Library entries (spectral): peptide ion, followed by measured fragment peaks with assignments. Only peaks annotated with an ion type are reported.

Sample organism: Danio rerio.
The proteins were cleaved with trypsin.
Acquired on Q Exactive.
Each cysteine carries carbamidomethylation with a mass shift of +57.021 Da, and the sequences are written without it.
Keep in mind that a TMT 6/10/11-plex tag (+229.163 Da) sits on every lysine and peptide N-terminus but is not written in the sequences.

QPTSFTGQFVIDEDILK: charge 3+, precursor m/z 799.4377
120.081/1000 = imm. F
159.077/59 = int. TG
186.088/97 = int. GQ
229.118/57 = int. ID
230.170/371 = cleaved tag
245.078/73 = int. DE
287.135/54 = int. TGQ
330.233/79 = a1
358.230/448 = b1
360.105/186 = int. DED
376.277/795 = y1
473.189/75 = int. IDED
489.360/897 = y2
556.330/77 = b3
602.446/373 = y3
625.354/91 = b4-H2O
643.362/359 = b4
717.472/168 = y4
762.435/67 = a5
790.428/624 = b5
891.480/287 = b6
948.497/106 = b7
961.537/373 = y6
1074.626/234 = y7
1076.557/561 = b8
1223.625/71 = b9
1224.628/88 = b9 isotope
Estimated probability: 99%